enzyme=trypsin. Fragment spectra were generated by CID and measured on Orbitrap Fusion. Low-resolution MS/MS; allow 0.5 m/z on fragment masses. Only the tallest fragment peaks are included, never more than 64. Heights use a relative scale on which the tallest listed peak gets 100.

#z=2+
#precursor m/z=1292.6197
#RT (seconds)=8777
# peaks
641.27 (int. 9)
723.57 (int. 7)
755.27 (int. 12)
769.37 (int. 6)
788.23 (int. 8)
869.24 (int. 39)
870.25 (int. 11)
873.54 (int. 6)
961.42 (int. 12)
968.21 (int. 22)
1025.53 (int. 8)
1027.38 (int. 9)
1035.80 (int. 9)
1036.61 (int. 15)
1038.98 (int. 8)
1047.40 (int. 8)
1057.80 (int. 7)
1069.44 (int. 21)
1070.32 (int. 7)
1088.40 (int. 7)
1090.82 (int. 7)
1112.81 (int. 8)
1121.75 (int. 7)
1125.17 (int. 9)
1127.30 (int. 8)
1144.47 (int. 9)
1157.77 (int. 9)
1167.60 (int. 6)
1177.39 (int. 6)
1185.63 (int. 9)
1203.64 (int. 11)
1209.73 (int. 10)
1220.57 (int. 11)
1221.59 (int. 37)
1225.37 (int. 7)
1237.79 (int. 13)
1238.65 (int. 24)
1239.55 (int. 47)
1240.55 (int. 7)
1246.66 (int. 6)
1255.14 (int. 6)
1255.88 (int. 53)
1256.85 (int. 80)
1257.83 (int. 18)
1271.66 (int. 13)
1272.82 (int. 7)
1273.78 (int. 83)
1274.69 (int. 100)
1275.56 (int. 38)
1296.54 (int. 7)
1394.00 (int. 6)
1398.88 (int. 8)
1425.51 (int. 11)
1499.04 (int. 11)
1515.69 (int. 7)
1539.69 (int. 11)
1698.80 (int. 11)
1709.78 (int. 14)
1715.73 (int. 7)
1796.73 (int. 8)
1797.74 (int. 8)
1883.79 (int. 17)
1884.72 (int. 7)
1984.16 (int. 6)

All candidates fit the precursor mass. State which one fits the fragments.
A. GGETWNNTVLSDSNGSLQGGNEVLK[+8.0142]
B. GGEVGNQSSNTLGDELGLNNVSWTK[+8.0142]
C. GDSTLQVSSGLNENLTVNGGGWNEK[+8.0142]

Option: C; peptide: GDSTLQVSSGLNENLTVNGGGWNEK[+8.0142]. Matched b and y ions by option: 3 for A, 3 for B and 15 for C.

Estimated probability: 99%
Peak identities:
mz,ion
641.27,y5
755.27,y7
869.24,y8
1069.44,y10
1296.54,y12
1425.51,y13
1539.69,y14
1709.78,y16
1796.73,y17
1883.79,y18
788.23,b8
1515.69,b15
1715.73,b17
1255.14,y24-H2O++
1027.38,b11-H2O
1698.80,b17-NH3
870.25,y8 isotope
1070.32,y10 isotope
1797.74,y17 isotope
1884.72,y18 isotope